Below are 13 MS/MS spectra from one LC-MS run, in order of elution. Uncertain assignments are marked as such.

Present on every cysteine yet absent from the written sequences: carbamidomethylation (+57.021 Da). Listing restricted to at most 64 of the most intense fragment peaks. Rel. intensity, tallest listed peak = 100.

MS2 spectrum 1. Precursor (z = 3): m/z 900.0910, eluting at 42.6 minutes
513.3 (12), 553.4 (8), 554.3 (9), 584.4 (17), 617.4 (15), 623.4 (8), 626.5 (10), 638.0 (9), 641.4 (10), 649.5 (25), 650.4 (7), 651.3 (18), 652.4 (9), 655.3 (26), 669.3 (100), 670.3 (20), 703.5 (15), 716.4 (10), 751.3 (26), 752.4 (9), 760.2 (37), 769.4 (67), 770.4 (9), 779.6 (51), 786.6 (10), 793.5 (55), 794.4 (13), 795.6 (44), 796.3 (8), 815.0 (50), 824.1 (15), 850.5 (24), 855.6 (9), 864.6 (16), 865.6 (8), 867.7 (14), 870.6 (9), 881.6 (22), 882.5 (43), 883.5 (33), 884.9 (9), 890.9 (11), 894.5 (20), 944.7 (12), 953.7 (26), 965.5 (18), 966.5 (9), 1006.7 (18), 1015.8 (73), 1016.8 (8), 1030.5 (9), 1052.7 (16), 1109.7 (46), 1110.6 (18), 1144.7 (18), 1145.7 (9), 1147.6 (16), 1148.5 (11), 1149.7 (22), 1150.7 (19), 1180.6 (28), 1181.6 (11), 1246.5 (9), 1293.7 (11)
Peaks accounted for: y6 = 793.5, y7 +T = 894.5, y8 +A = 965.5, y10 +GS = 1109.7, y11 +A = 1180.6, y12 +L = 1293.7, y19^2 = 1015.8, b5 = 554.3, b6 +D = 669.3, b13^2 = 703.5, b14^2 +L = 760.2, b15^2 +A = 795.6, b16^2 +G = 824.1, b17^2 +S = 867.7, b19^2 +AT = 953.7, b6-H2O = 651.3, b12-H2O^2 = 638.0, b16-H2O^2 = 815.0, b6-H2O iso1 = 652.4, b6 iso1 = 670.3, y6 iso1 = 794.4, y8 iso1 = 966.5, y10 iso1 = 1110.6, y11 iso1 = 1181.6
Shortlist: {"HSVDDDPHGGQFLLAGSATPYEQTR": "almost certain"}
Molecular formula: C116H172N34O41; Precursor error: +3.4 ppm; Order not shown by the fragments: H1-D5, P7-L13, P20-R25

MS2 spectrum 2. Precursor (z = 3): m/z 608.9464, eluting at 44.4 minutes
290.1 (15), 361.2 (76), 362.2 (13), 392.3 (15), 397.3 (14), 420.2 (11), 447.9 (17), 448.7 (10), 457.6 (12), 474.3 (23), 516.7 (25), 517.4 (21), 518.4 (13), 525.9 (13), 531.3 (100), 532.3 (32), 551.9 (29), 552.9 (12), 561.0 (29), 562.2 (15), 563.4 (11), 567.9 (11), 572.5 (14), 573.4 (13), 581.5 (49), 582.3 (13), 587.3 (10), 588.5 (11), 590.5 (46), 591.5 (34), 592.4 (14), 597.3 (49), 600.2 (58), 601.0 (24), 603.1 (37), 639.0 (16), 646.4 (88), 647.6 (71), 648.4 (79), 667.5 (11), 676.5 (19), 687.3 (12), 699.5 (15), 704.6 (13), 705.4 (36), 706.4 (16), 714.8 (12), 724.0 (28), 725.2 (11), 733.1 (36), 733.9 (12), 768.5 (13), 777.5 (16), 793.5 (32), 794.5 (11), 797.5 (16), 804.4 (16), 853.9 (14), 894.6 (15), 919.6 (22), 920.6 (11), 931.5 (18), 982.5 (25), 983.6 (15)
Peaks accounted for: y2 +DR = 290.1, y3 +A = 361.2, y4 +I = 474.3, y5 +G = 531.3, y6 +D = 646.4, y7 +F = 793.5, y7^2 = 397.3, y8 +T = 894.6, y8^2 = 447.9, y10^2 +PE = 561.0, b6 = 705.4, b8 +PE = 931.5, b9^2 +T = 516.7, b10^2 +F = 590.5, b12^2 +DG = 676.5, b13^2 +I = 733.1, b14^2 +A = 768.5, b10-H2O^2 = 581.5, b12-H2O^2 = 667.5, b13-H2O^2 = 724.0, precursor-H2O^3 = 603.1, y3 iso1 = 362.2, y5 iso1 = 532.3, b6 iso1 = 706.4, y7 iso1 = 794.5
Shortlist: {"MTHFSTPETFDGIADR": "almost certain"}
Molecular formula: C79H117N21O27S; Precursor error: +1.4 ppm; Source protein: Signal peptidase I (H641_08500, U1F7R4); Order not shown by the fragments: M1-T6, P7-E8, D15-R16

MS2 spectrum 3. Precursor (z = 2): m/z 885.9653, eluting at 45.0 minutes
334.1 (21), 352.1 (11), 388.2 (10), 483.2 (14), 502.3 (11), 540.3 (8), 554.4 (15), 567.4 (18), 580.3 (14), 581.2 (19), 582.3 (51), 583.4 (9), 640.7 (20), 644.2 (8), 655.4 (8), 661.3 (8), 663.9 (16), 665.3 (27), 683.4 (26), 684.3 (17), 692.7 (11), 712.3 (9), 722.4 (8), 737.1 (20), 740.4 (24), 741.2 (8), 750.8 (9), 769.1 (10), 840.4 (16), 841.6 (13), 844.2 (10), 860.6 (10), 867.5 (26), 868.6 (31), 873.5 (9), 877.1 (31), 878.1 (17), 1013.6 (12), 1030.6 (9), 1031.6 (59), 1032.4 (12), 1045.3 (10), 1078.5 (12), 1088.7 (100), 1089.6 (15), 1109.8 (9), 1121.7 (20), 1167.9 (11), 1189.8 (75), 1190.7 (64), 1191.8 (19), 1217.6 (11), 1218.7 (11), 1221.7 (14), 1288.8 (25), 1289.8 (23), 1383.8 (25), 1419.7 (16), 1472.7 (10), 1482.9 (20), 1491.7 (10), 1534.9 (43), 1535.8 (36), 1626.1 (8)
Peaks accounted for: y10 = 1031.6, y11 +G = 1088.7, y12 +T = 1189.8, y13 +V = 1288.8, y14 +M = 1419.7, y15 +D = 1534.9, b3 +HVD = 352.1, b4 +M = 483.2, b5 +V = 582.3, b6 +T = 683.4, b7 +G = 740.4, b11 = 1121.7, b13 +YV = 1383.8, b13^2 = 692.7, b14 +V = 1482.9, y8-NH3 = 860.6, y10-H2O = 1013.6, b7-H2O = 722.4, a5 = 554.4, a6 = 655.4, precursor-H2O^2 = 877.1, b5 iso1 = 583.4, b7 iso1 = 741.2, y11 iso1 = 1089.6, y12 iso1 = 1190.7, y13 iso1 = 1289.8, y15 iso1 = 1535.8
Shortlist: {"HVDMVTGPGNIYVVAAK": "almost certain"}
Molecular formula: C79H127N21O23S; Precursor error: +1.5 ppm; Source protein: Histidinol dehydrogenase (hisD, U1FEI4); Order not shown by the fragments: H1-V2, P8-I11, Y12-V13, A15-K17

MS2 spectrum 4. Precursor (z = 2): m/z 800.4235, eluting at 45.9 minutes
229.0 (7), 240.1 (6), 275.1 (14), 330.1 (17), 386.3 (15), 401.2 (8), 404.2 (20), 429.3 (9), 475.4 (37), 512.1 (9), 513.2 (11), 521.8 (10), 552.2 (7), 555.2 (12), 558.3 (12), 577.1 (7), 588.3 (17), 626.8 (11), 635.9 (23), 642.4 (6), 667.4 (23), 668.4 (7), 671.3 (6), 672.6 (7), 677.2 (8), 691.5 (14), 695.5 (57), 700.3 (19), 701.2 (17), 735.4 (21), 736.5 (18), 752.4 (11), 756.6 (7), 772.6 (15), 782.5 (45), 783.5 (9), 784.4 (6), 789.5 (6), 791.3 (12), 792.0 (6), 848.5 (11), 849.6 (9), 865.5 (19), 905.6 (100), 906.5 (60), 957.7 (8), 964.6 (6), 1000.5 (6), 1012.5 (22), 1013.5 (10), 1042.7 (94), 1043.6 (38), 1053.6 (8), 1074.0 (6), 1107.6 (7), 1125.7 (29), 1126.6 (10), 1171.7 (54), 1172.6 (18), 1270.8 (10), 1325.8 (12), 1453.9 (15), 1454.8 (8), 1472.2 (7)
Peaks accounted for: y4 = 404.2, y5 +A = 475.4, y6 +I = 588.3, y8 +LF = 848.5, y9 +G = 905.6, y10 +H = 1042.7, y10^2 = 521.8, y11 +E = 1171.7, y12 +V = 1270.8, y12^2 = 635.9, b4 = 429.3, b5 +E = 558.3, b6 +H = 695.5, b7 +G = 752.4, b8 +L = 865.5, b9 +F = 1012.5, b10 +I = 1125.7, b12 +AE = 1325.8, b14 +GA = 1453.9, y4-H2O = 386.3, y13-H2O^2 = 691.5, b10-H2O = 1107.6, a4 = 401.2, a6 = 667.4, y7 or b7-NH3 = 735.4, precursor-H2O^2 = 791.3, y9 iso1 = 906.5, b9 iso1 = 1013.5, y10 iso1 = 1043.6, b10 iso1 = 1126.6, y11 iso1 = 1172.6, b14 iso1 = 1454.8
Shortlist: {"SLEVEHGLFIAEGAK": "almost certain"}
Molecular formula: C72H114N18O23; Precursor error: +1.3 ppm; Source protein: rRNA methyltransferase (L860_05300, A0A9X5R1B5); Order not shown by the fragments: S1-E3, G13-A14

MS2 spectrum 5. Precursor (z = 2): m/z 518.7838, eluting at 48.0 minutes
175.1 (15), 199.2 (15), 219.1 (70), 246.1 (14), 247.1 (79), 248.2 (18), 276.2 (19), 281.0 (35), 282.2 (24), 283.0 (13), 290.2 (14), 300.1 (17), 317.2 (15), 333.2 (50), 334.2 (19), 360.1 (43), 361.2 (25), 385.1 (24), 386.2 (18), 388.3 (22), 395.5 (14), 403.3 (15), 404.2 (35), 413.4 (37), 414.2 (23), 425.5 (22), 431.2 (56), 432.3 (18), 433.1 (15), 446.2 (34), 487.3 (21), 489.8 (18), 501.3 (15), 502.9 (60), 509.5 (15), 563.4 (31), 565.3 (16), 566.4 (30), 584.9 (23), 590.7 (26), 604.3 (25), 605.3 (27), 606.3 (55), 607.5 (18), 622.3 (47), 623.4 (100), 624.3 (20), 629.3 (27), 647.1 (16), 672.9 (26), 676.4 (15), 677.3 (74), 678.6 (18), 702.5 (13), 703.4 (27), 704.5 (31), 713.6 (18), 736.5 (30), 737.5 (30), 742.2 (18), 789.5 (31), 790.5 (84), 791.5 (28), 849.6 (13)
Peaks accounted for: y1 +R = 175.1, y2 +T = 276.2, y3 +G = 333.2, y4 +L = 446.2, y5 +C = 606.3, y6 +A = 677.3, y7 +L = 790.5, b2 +VF = 247.1, b3 +L = 360.1, b4 +A = 431.2, b6 +CL = 704.5, a2 = 219.1, b4 iso1 = 432.3, y5 iso1 = 607.5, y7 iso1 = 791.5
Shortlist: {"VFLACLGTR": "almost certain"}
Molecular formula: C46H77N13O12S; Precursor error: -0.5 ppm; Order not shown by the fragments: V1-F2

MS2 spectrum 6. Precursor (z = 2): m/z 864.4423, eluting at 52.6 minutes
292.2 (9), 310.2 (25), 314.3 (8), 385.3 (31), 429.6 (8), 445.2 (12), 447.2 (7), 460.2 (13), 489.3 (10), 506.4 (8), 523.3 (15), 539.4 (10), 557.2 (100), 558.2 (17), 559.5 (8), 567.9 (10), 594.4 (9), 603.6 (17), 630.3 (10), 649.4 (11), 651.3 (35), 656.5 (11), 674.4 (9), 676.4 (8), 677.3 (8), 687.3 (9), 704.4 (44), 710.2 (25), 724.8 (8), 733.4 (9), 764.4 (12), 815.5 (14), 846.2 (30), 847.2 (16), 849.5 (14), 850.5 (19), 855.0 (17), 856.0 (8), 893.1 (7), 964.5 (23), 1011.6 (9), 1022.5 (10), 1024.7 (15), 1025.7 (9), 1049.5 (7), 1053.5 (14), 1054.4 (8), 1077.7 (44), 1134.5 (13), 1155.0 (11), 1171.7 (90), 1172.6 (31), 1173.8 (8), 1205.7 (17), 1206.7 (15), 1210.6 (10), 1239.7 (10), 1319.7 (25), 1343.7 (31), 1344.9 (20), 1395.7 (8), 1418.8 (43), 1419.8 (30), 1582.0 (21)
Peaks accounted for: y2 +YK = 310.2, y4 +NV = 523.3, y5 +A = 594.4, y6 +G = 651.3, y7 +L = 764.4, y9 +PY = 1024.7, y10 +F = 1171.7, y12 +GD = 1343.7, b3 +RID = 385.3, b5 +GD = 557.2, b6 +F = 704.4, b8 +PY = 964.5, b9 +L = 1077.7, b10 +G = 1134.5, b10^2 = 567.9, b11 +A = 1205.7, b11^2 = 603.6, b12 +N = 1319.7, b13 +V = 1418.8, b13^2 = 710.2, y2-H2O = 292.2, y4-NH3 = 506.4, b6-NH3 = 687.3, a6 = 676.4, a9 = 1049.5, b9^2 or b5-H2O = 539.4, b5 iso1 = 558.2, y9 iso1 = 1025.7, y10 iso1 = 1172.6, b11 iso1 = 1206.7, b13 iso1 = 1419.8
Shortlist: {"RIDGDFPYLGANVYK": "almost certain"}
Molecular formula: C80H118N20O23; Precursor error: +1.3 ppm; Source protein: 5'-nucleotidase (H641_02613, U1F175); Order not shown by the fragments: R1-D3, G4-D5, P7-Y8, Y14-K15

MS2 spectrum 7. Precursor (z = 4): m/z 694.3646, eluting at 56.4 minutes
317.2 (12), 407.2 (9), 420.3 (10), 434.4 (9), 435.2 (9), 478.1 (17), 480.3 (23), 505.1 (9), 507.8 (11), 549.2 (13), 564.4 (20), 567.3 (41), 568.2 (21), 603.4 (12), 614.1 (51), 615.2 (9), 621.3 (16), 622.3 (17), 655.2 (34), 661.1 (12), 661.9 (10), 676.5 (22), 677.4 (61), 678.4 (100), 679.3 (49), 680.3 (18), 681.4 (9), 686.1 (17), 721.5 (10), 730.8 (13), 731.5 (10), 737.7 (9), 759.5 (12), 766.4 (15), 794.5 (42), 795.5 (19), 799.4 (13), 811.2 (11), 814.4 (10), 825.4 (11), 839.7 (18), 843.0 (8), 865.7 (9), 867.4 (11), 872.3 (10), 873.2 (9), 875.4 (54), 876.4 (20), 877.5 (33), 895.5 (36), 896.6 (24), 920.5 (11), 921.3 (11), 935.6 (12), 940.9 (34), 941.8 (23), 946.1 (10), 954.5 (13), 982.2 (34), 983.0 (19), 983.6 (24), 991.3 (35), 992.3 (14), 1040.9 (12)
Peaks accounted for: y3 +GIK = 317.2, y4 +Y = 480.3, y5 +S = 567.3, y7 +VQ = 794.5, y8 +T = 895.5, y18^2 = 954.5, b8 = 867.4, b8^2 = 434.4, b9^2 +F = 507.8, b10^2 +L = 564.4, b11^2 +V = 614.1, b15^2 = 811.2, b16^2 +G = 839.7, b17^2 +A = 875.4, b18^2 +M = 940.9, b19^2 +T = 991.3, b20^2 +V = 1040.9, b19-H2O^2 = 982.2, y7 iso1 = 795.5, y8 iso1 = 896.6
Shortlist: {"KENPGQNVFLVGHSLGAMTVQSYGIK": "almost certain"}
Molecular formula: C123H196N34O37S; Precursor error: +2.6 ppm; Order not shown by the fragments: K1-V8, G12-L15, G24-K26

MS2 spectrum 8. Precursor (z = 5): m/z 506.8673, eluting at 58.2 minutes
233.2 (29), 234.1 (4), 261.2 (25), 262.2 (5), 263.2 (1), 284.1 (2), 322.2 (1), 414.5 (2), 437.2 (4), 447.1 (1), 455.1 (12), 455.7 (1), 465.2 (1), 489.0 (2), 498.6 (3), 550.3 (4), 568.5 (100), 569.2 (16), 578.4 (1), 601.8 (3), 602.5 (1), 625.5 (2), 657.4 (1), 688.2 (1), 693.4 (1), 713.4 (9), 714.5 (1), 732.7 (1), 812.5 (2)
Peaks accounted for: b2 +LF = 261.2, a2 = 233.2
Shortlist: {"LFPLSVAGAFHSVHMEPAVDHLR": "about even"}

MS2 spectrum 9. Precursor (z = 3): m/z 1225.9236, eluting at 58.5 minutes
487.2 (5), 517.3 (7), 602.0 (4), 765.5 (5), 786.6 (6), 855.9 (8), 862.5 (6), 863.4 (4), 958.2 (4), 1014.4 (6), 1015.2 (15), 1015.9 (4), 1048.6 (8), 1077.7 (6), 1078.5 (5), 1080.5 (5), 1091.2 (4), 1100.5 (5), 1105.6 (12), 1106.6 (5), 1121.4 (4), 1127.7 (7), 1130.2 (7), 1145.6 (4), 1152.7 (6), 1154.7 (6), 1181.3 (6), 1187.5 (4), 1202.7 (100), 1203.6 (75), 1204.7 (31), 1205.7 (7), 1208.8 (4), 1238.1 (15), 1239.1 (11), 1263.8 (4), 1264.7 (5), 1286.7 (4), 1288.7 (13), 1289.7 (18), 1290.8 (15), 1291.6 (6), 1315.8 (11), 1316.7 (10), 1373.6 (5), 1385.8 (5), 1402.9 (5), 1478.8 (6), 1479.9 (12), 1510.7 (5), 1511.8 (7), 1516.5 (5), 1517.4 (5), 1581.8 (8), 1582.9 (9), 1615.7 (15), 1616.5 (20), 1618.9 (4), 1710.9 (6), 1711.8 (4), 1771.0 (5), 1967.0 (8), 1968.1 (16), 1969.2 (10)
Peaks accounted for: y5 = 517.3, y8 +TED = 862.5, y9 +W = 1048.6, y10 +G = 1105.6, y11 +P = 1202.7, y11^2 = 602.0, y12 +L = 1315.8, y13 +Y = 1478.8, y15 +YE = 1771.0, y17 +PV = 1967.0, y26^2 = 1516.5, y28^2 +PT = 1615.7, b12 = 1373.6, b13 +H = 1510.7, b14 +A = 1581.8, b20^2 = 1181.3, y8 iso1 = 863.4, y10 iso1 = 1106.6, y11 iso1 = 1203.6, y12 iso1 = 1316.7, b14 iso1 = 1582.9
Shortlist: {"TDVMPTTQSQFHHAKPVYEYLPGWTEDITGAR": "highly likely"}
Molecular formula: C165H243N43O51S; Precursor error: +0.7 ppm; Source protein: Adenylosuccinate synthetase (purA, U1FC49); Order not shown by the fragments: T1-M4, P5-T6, T7-H12, P16-V17, Y18-E19, T25-D27, I28-R32

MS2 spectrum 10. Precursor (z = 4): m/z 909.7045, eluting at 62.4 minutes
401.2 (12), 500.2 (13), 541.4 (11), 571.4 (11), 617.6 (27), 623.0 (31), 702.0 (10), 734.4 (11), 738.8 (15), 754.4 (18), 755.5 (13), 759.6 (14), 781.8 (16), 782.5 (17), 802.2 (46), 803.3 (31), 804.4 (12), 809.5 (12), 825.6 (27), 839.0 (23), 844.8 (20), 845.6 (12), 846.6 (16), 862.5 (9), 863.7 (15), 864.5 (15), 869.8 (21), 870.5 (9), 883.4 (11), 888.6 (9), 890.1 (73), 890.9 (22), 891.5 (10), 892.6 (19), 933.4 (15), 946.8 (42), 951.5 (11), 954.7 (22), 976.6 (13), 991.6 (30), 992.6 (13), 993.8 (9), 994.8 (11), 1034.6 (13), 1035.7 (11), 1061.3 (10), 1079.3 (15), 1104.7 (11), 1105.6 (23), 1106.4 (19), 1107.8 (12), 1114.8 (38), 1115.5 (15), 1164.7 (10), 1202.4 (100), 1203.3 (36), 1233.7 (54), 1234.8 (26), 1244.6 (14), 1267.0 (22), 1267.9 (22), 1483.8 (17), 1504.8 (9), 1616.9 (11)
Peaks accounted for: y16^2 = 825.6, y17^2 +E = 890.1, y18^2 +I = 946.8, y23^2 = 1202.4, y24^2 +E = 1267.0, b5 = 541.4, b8 +TGY = 862.5, b9 +E = 991.6, b10 +I = 1104.7, b11 +E = 1233.7, b11^2 = 617.6, b24^2 = 1267.9, y4-NH3 = 401.2, b21-H2O^2 = 1115.5, b9 iso1 = 992.6, b11 iso1 = 1234.8
Shortlist: {"KLAEVTGYEIEPADDLIESSSDNGAYITVHSAIK": "highly likely"}
Molecular formula: C159H251N39O58; Precursor error: -0.0 ppm; Source protein: Aspartate ammonia-lyase (aspA, U1EXG3); Order not shown by the fragments: K1-V5, T6-Y8, P12-L16, S19-G24, A25-K34

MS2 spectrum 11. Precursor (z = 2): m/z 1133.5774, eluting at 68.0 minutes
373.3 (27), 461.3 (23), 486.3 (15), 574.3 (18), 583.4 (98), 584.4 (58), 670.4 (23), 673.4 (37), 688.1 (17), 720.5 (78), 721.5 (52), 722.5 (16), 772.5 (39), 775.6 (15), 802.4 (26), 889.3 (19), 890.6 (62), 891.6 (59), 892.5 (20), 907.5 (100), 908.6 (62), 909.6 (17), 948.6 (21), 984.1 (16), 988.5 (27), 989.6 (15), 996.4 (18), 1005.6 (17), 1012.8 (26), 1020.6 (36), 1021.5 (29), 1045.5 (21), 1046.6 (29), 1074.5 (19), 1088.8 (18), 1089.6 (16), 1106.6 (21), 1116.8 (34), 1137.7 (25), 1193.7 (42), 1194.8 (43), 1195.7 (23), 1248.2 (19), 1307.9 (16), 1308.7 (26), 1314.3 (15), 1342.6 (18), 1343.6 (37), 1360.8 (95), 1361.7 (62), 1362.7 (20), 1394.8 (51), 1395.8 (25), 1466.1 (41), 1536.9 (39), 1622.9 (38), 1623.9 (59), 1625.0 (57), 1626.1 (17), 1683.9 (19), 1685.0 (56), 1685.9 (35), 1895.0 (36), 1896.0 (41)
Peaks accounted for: y3 +PTR = 373.3, y4 +I = 486.3, y5 +P = 583.4, y6 +H = 720.5, y8 +AV = 890.6, y9 +D = 1005.6, y11 +GM = 1193.7, y16 = 1622.9, b8 = 802.4, b17 = 1683.9, b21^2 = 1046.6, y9-NH3 = 988.5, y9-NH3 iso1 = 989.6
Shortlist: {"GWGPFVSAASLGMDAVHPIPTR": "almost certain"}
Molecular formula: C103H156N28O28S; Precursor error: +1.7 ppm; Order not shown by the fragments: G1-V6, S7-A8, A9-L11, G12-M13, A15-V16, P20-T21

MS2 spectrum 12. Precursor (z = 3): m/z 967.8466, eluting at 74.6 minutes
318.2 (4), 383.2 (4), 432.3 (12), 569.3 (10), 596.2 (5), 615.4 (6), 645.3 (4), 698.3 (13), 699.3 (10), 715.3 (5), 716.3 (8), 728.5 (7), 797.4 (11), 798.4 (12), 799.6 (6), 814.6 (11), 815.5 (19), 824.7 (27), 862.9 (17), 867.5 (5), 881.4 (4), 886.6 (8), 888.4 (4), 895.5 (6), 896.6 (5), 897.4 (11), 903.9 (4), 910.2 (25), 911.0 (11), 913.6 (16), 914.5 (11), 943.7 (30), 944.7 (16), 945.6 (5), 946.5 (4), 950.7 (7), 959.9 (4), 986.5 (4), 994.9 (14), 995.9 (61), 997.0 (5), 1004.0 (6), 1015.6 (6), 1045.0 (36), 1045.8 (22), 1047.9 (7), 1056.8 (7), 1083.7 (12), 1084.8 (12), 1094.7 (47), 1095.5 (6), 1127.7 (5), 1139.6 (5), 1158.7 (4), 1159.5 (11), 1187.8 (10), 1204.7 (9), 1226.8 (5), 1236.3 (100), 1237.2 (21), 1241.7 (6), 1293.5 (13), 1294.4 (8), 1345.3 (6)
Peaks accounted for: y8 = 888.4, y10 +NH = 1139.6, y17^2 = 910.2, y20^2 +VGL = 1045.0, y22^2 +EV = 1158.7, b3 +AFV = 318.2, b7 = 715.3, b8 +V = 814.6, b9 +V = 913.6, b11 +GL = 1083.7, b17^2 = 824.7, b7-NH3 = 698.3, b8-NH3 = 797.4, b17-H2O^2 = 815.5, y4 or b4 = 432.3, b9 iso1 = 914.5
Shortlist: {"AFVNPGEVVGLPAILGIDNHDEVLADAR": "highly likely"}
Molecular formula: C129H205N35O41; Precursor error: +5.1 ppm; Order not shown by the fragments: A1-V3, N4-G6, G10-L11, P12-I17, N19-H20, D21-R28

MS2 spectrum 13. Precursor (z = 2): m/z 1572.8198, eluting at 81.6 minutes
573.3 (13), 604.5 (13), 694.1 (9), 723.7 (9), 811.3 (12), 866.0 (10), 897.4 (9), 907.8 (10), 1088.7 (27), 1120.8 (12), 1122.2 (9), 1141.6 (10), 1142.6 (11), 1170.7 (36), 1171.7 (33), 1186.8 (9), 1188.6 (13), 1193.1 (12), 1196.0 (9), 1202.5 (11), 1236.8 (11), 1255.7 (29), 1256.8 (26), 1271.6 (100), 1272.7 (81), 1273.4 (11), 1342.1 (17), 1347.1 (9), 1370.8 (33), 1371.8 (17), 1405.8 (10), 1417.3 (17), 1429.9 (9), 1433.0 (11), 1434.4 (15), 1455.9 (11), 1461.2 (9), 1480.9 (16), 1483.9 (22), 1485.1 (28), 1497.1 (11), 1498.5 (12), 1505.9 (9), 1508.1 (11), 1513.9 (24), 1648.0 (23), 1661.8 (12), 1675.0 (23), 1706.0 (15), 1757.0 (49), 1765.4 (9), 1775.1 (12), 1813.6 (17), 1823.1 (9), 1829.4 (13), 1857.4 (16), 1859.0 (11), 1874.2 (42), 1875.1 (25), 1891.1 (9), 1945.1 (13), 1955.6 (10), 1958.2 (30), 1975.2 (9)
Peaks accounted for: y11 = 1170.7, y12 +T = 1271.6, y13 +V = 1370.8, y14 +L = 1483.9, b13 = 1256.8, b17 = 1775.1, b18 +V = 1874.2, b19 +T = 1975.2, b15-H2O = 1480.9, b17-H2O = 1757.0, y11 iso1 = 1171.7, y12 iso1 = 1272.7, y13 iso1 = 1371.8, b18 iso1 = 1875.1
Shortlist: {"TVAPGSFAIALIDELYLVTPDEVAEQGGIR": "about even"}

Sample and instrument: Organism(s): Cutibacterium granulosum DSM 20700. The digest was prepared with trypsin. Mass spectrometer Orbitrap Fusion Lumos, fragmentation CID. Low-resolution MS/MS; allow 0.5 m/z on fragment masses.